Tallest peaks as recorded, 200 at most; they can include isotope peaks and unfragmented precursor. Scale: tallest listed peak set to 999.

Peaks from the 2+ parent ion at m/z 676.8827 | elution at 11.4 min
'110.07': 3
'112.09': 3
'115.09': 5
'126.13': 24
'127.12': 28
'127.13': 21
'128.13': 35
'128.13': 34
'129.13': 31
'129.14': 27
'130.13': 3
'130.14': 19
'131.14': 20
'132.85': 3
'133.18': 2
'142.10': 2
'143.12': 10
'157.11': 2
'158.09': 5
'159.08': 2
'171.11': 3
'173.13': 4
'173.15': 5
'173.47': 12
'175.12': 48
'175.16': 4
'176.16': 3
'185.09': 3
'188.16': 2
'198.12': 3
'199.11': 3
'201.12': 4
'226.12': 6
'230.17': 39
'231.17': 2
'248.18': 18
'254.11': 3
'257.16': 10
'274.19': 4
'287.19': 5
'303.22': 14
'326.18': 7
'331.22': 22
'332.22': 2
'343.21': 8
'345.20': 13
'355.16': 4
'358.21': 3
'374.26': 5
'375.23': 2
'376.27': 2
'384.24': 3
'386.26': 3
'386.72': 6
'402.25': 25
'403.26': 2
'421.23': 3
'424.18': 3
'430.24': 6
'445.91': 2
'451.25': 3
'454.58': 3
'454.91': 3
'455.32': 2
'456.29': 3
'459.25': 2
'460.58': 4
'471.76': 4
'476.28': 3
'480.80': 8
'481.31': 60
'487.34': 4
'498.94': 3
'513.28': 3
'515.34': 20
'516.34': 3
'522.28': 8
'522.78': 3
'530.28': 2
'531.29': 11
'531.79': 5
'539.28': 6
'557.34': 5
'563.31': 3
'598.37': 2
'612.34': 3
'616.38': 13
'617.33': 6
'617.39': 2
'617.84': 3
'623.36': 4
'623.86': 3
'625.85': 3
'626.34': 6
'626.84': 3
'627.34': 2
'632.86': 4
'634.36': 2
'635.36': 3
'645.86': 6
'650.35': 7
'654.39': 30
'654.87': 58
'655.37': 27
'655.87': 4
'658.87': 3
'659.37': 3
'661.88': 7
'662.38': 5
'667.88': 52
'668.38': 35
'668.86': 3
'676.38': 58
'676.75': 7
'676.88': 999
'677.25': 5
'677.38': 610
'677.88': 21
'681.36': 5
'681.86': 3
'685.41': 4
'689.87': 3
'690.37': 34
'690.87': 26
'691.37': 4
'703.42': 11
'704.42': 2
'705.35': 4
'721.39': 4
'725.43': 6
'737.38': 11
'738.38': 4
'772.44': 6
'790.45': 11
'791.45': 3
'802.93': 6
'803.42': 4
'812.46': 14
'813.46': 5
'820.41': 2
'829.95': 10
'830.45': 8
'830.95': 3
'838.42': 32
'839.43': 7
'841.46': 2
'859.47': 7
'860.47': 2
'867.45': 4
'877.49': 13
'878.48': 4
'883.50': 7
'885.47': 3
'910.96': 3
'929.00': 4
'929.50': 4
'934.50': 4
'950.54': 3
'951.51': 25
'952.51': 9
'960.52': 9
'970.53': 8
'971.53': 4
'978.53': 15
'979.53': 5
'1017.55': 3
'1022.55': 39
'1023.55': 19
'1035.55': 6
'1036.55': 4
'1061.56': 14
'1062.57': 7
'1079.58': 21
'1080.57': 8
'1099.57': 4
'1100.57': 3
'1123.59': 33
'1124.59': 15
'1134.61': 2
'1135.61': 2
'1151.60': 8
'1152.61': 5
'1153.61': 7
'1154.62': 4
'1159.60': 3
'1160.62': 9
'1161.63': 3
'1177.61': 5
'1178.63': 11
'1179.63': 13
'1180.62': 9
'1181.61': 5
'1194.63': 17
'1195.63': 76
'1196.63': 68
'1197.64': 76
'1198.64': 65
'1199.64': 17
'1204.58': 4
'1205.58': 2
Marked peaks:
mz,ion
676.88,p 2+
677.38,p 2+ isotope
667.88,p-H2O 2+
175.12,y1
230.17,tag ion
1022.55,y10
128.13,reporter ion
668.38,p-H2O 2+ isotope
128.13,reporter ion
838.42,y8
129.13,reporter ion
127.12,reporter ion
129.14,reporter ion
951.51,y9
402.25,b2
126.13,reporter ion
331.22,b1
677.88,p 2+ 2nd isotope
127.13,reporter ion
1079.58,b9
515.34,b3
131.14,reporter ion
1023.55,y10 isotope
130.14,reporter ion
978.53,b8
1061.56,b9-H2O
303.22,a1
877.49,b7
616.38,b4
737.38,y7
790.45,b6
703.42,b5
257.16,y2-NH3
960.52,b8-H2O
1160.62,b10-H2O
952.51,y9 isotope
1080.57,b9 isotope
650.35,y6
1062.57,b9-H2O isotope
859.47,b7-H2O
839.43,y8 isotope
772.44,b6-H2O
979.53,b8 isotope
158.09,y1-NH3
374.26,a2
487.34,a3
274.19,y2
685.41,b5-H2O
738.38,y7 isotope
358.21,y3-NH3
563.31,y5
1161.63,b10-H2O isotope
950.54,a8
384.24,b2-H2O
130.13,reporter ion
516.34,b3 isotope
476.28,y4
791.45,b6 isotope
112.09,imm. R-NH3
375.23,y3
704.42,b5 isotope
459.25,y4-NH3
332.22,b1 isotope
403.26,b2 isotope
157.11,y1-H2O
598.37,b4-H2O
860.47,b7-H2O isotope
820.41,y8-H2O
617.39,b4 isotope
231.17,tag ion isotope
Peptide call: (tmt)-TALTSSSTTVR, high, 99%
Modifications: a TMT 6/10/11-plex tag on the N-terminus
Molecular formula: C53[13C]4H102N15[15N]O21
Calculated monoisotopic mass: 1351.7510 Da
Backbone bonds with an ion: 10 of 10
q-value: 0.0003
Protein match: Ribosomal protein L19 (CTHT_0047080, G0S9T3)
Taxon: Chaetomium thermophilum
Neutral mass: 1351.751 Da
Order taken from the database: none

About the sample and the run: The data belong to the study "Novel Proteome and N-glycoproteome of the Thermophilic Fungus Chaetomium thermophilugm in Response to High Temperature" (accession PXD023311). Sample origin: Thermochaetoides thermophila. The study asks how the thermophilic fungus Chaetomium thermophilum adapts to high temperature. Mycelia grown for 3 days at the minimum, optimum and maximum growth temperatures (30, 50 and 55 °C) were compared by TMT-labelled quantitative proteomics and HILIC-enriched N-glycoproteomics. Experimental condition: strain: CGMCC 3.17990; material: mycelium; medium: CCM medium; time: 3 days growth; temperature: 30, 50 and 55 °C mixed in one TMT set; fraction: 1. The protease here was trypsin. These are HCD spectra acquired on Q Exactive Plus.